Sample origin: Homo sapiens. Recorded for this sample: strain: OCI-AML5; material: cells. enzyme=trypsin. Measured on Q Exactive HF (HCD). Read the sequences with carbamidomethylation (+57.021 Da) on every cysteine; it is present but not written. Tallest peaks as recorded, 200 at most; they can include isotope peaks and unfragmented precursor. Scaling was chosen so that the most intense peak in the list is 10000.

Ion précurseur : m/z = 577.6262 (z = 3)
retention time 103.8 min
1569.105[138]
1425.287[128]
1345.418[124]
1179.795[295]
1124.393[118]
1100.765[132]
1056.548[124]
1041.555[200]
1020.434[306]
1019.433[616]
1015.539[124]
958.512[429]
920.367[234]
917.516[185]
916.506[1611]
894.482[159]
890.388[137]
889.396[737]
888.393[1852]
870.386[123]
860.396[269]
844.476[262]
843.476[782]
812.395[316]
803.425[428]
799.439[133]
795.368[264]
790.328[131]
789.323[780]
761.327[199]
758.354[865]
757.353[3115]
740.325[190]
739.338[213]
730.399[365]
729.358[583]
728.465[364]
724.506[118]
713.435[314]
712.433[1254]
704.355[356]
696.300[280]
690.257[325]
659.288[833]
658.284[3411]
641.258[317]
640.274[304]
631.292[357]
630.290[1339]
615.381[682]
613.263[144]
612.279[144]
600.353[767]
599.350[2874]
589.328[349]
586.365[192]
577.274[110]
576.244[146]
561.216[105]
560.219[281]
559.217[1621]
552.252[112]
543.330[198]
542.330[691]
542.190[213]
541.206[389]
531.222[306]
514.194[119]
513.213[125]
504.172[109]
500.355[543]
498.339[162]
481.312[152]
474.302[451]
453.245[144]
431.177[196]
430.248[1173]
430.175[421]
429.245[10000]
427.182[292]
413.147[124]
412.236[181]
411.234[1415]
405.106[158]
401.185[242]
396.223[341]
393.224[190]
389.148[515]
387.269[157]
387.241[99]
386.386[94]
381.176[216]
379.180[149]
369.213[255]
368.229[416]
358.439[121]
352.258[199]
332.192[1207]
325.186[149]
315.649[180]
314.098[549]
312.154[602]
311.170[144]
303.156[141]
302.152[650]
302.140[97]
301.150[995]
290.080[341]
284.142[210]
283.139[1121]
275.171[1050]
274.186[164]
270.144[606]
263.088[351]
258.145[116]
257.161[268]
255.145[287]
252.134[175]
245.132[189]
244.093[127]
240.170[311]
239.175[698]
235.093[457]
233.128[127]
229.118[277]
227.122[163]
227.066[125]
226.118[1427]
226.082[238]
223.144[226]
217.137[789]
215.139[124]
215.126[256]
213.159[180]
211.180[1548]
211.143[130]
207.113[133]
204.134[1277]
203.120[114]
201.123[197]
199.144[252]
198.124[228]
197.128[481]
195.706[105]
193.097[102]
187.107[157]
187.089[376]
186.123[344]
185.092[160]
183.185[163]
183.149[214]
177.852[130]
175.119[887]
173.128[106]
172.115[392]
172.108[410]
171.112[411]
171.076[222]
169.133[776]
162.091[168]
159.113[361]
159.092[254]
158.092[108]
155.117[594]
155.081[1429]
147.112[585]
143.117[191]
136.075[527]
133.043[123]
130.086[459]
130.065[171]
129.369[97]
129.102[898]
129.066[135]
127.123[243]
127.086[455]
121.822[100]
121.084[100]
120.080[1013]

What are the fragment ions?
147.112 (y1 +K) | 204.134 (y2 +G) | 275.171 (y3 +A) | 332.192 (y4 +G) | 429.245 (y5 +P) | 215.126 (y5++) | 542.330 (y6 +L) | 599.350 (y7 +G) | 712.433 (y8 +I) | 843.476 (y9 +M) | 155.117 (b1 +(+26.02)-K) | 270.144 (b2 +D) | 430.175 (b3 +C) | 559.217 (b4 +E) | 658.284 (b5 +V) | 757.353 (b6 +V) | 379.180 (b6++) | 888.393 (b7 +M) | 1019.433 (b8 +M) | 129.102 (y1-H2O) | 130.086 (y1-NH3) | 186.123 (y2-H2O) | 187.107 (y2-NH3) | 257.161 (y3-H2O) | 258.145 (y3-NH3) | 1056.548 (y11-NH3) | 252.134 (b2-H2O) | 413.147 (b3-NH3) | 541.206 (b4-H2O) | 542.190 (b4-NH3) | 640.274 (b5-H2O) | 641.258 (b5-NH3) | 739.338 (b6-H2O) | 740.325 (b6-NH3) | 870.386 (b7-H2O) | 127.123 (a1) | 531.222 (a4) | 630.290 (a5) | 729.358 (a6) | 860.396 (a7) | 127.086 (PG-CO internal) | 129.066 (GA internal) | 143.117 (IG-CO internal) | 155.081 (PG internal) | 171.112 (IG internal) | 183.149 (LP-CO internal) | 199.144 (VV internal) | 201.123 (EV-CO internal) | 211.143 (LP internal) | 217.137 (MI-CO internal) | 226.118 (PGA internal) | 229.118 (EV internal) | 235.093 (MM-CO internal) | 245.132 (MI internal) | 263.088 (MM internal) | 283.139 (PGAG internal) | 290.080 (CE internal) | 302.152 (MIG internal) | 325.186 (GLPG internal) | 389.148 (CEV internal) | 405.106 (DCE internal) | 504.172 (DCEV internal) | 133.043 (imm(C(cam))) | 227.122 (PGA internal iso1) | 284.142 (PGAG internal iso1) | 303.156 (MIG internal iso1) | 430.248 (y5 iso1) | 431.177 (b3 iso1) | 543.330 (y6 iso1) | 560.219 (b4 iso1) | 600.353 (y7 iso1) | 631.292 (a5 iso1) | 659.288 (b5 iso1) | 713.435 (y8 iso1) | 758.354 (b6 iso1) | 844.476 (y9 iso1) | 889.396 (b7 iso1) | 1020.434 (b8 iso1)

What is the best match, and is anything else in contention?
(+26.02)-KDCEVVMMIGLPGAGK
Assignment confidence: good, 90%

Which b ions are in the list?
b1, b2, b3, b4, b5, b6, b7 and b8.

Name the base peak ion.
The peak at m/z 429.245 is the ion y5, which here means the last 5 residues (PGAGK), charge 1+.